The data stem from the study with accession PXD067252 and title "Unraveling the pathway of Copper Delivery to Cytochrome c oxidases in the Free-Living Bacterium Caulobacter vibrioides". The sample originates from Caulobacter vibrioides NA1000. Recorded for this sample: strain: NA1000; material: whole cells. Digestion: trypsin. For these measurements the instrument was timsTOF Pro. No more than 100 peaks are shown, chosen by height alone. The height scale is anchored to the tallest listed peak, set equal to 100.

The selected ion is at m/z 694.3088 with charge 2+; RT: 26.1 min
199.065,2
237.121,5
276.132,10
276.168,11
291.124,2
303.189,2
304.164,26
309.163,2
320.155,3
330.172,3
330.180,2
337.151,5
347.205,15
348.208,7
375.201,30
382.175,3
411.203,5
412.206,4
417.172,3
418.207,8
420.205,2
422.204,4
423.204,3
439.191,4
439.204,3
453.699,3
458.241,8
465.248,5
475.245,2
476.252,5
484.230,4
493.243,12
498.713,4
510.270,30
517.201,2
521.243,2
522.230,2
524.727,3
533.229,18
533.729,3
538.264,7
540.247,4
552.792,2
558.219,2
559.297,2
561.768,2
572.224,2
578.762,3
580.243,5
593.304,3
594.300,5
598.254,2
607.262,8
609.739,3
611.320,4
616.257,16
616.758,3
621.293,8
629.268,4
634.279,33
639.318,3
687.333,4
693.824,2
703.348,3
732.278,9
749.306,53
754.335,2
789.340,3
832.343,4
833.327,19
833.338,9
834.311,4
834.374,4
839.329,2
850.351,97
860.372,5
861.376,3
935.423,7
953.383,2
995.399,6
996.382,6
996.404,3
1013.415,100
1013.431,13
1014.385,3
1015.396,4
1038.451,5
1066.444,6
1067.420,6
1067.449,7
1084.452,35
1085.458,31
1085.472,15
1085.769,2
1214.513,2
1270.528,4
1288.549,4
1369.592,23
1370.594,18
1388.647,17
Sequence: VGFAYTDTDREN
Estimated confidence: high, 99%
Modifications: none
Precursor error: -1.5 ppm
Matched intensity: 68%
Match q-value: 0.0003
Protein's organism: Caulobacter vibrioides
Precursor neutral mass: 1386.603 Da
Residues the ladder does not order: R10-N12
Fragment assignments:
ion	m/z
y3 +REN	418.207
y4 +D	533.229
y5 +T	634.279
y6 +D	749.306
y7 +T	850.351
y8 +Y	1013.415
y9 +A	1084.452
y10(2+) +F	616.257
y11 +G	1288.549
b3 +VGF	304.164
b4 +A	375.201
b5 +Y	538.264
b6 +T	639.318
b7 +D	754.335
y6-17	732.278
y7-18	832.343
y7-17	833.327
y7-17(2+)	417.172
y8-18	995.399
y8-17	996.382
y9-18	1066.444
y9-17	1067.420
y10-17	1214.513
y10-18(2+)	607.262
y11-18	1270.528
b6-18	621.293
a3	276.168
a4	347.205
a5	510.270
a6	611.320
int(GFA)	276.132
int(FAY)	382.175
a4 M+1	348.208
y10(2+) M+1	616.758
y8-18 M+1	996.404
y9-18 M+1	1067.449
y9 M+1	1085.458